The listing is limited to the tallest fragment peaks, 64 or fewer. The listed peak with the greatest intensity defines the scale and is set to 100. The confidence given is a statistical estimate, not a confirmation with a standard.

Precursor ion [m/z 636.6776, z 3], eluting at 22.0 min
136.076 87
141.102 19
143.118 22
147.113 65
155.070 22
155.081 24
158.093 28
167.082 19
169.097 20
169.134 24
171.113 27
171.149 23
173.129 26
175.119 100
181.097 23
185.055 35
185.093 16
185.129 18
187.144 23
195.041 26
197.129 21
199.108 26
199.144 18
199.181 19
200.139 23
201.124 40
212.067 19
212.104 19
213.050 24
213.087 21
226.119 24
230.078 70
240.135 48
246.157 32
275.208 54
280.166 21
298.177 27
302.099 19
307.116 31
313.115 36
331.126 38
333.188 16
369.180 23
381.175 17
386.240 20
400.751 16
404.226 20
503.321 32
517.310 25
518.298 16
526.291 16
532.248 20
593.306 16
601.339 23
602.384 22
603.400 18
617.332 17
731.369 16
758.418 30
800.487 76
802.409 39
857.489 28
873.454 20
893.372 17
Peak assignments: y1+ +K at 147.11, y2+ +K at 275.21, y4+ +VE at 503.32, y5+ +V at 602.38, y7+ +PT at 800.49, y7++ at 400.75, b2+ +DN at 230.08, b3+ +T at 331.13, y3-H2O+ at 386.24, b2-H2O+ at 212.07, b2-NH3+ at 213.05, b3-H2O+ at 313.12, internal PTV-H2O at 280.17, internal PTV at 298.18, internal KLFE at 518.30, internal PTVVE at 526.29
Possible identities:
  DNTIKLFEM(ox)PTVVEKK [strong, 90%]
Formula: C85H142N20O27S; Calculated mass: 1907.0074 Da; Error: +1.9 ppm; Bond coverage: 7 of 15; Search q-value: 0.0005; Protein match: Uncharacterized protein (NITMOv2_3628, A0A0K2GGD6); Protein positions: 268-283; Measured neutral mass: 1907.011 Da

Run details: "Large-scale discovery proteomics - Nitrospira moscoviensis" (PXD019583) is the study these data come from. This one is from Nitrospira moscoviensis. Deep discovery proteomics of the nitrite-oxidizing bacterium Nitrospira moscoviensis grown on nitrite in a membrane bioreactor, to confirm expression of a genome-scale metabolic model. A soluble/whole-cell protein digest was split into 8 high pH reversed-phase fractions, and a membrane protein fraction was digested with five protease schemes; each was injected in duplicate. Sample conditions: strain: M-1; genome: NZ_CP011801.1; material: cells; medium: NOB mineral salts medium with nitrite; setting: membrane bioreactor, steady state; extract: membrane protein fraction (DDM solubilised). Enzymatic digestion was performed using trypsin. Source instrument: Q Exactive.